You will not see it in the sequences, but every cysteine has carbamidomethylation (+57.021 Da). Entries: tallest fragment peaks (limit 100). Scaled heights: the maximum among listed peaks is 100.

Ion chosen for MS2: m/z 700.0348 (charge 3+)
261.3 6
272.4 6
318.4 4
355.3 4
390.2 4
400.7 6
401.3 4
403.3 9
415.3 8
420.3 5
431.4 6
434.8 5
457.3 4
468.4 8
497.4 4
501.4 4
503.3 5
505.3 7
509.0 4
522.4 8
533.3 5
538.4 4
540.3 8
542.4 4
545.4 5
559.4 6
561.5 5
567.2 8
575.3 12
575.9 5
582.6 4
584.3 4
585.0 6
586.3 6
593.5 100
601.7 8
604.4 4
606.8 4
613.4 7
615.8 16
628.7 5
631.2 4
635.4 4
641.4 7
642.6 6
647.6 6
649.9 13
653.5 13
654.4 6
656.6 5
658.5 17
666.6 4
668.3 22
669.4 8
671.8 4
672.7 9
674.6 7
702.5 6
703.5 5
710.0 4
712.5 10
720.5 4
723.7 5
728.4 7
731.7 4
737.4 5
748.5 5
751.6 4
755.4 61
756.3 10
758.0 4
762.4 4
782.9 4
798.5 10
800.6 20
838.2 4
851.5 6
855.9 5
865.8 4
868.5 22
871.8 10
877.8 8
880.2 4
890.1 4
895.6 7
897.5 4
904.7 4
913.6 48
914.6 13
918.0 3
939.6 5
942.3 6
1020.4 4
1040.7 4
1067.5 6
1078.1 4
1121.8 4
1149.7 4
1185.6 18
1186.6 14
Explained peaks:
* 420.3 = y4
* 567.2 = y5
* 668.3 = y6
* 755.4 = y7
* 868.5 = y8
* 1185.6 = y11
* 593.5 = y11 2+
* 649.9 = y12 2+
* 540.3 = b6
* 653.5 = b7
* 800.6 = b8
* 615.8 = b12 2+
* 672.7 = b13 2+
* 403.3 = y4-NH3
* 851.5 = y8-NH3
* 522.4 = b6-H2O
* 895.6 = b9-H2O
* 913.6 = b9 or y17 2+
* 654.4 = b7 isotope
* 669.4 = y6 isotope
* 756.3 = y7 isotope
* 1186.6 = y11 isotope
Candidates:
1) GKSPGIIFIPGYISTM[Oxidation]N[Deamidated]GTK [firm]
Calculated monoisotopic mass: 2097.0816 Da
Mass error: +0.4 ppm
Share of listed intensity explained: 50%
Backbone bonds with an ion: 9 of 19
Measured neutral mass: 2097.083 Da
Stretches of unproven order: G1-I6, P10-Y12, N17-K20

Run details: The sample originates from Sus scrofa domesticus. Proteolysis: trypsin. Data were collected with CID fragmentation on LTQ Orbitrap Velos. Expect fragment mass errors of up to 0.5 m/z.